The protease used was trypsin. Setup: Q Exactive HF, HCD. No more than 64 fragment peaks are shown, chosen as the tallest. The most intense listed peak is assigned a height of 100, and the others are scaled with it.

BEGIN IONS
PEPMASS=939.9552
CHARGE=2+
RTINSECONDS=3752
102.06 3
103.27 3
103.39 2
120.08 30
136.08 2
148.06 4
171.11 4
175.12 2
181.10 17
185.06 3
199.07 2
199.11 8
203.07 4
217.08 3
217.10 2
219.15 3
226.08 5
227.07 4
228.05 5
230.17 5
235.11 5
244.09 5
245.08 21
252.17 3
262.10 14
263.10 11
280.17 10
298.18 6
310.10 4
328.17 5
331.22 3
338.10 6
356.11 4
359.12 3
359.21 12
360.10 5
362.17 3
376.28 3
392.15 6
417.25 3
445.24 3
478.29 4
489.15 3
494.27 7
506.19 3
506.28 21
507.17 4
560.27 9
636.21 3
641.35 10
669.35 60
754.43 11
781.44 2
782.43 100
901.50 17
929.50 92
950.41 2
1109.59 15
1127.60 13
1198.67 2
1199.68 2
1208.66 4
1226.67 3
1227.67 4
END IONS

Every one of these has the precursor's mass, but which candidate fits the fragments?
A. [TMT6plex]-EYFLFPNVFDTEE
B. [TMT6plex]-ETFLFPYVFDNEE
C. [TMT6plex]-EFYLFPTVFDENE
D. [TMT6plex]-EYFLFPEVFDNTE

Answer: C

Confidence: 0.98
Identified fragments: {"E immonium": 102.06, "F immonium": 120.08, "Y immonium": 136.08, "y1": 148.06, "PT-CO internal": 171.11, "PT-H2O internal": 181.10, "PT internal": 199.11, "whole tag": 230.17, "FD-CO internal": 235.11, "y2-H2O": 244.09, "y2-NH3": 245.08, "y2": 262.10, "FD internal": 263.10, "PTV-H2O internal": 280.17, "PTV internal": 298.18, "a1": 331.22, "DEN internal": 359.12, "b1": 359.21, "VFD internal": 362.17, "FDE internal": 392.15, "FPTV internal": 445.24, "a2": 478.29, "y4-NH3": 489.15, "FDEN internal": 506.19, "b2": 506.28, "PTVFD internal": 560.27, "y5-NH3": 636.21, "a3": 641.35, "b3": 669.35, "a4": 754.43, "b4": 782.43, "a5": 901.50, "b5": 929.50, "y8": 950.41, "b7-H2O": 1109.59, "b7": 1127.60, "a8": 1198.67, "a8 isotope": 1199.68, "b8-H2O": 1208.66, "b8": 1226.67, "b8 isotope": 1227.67}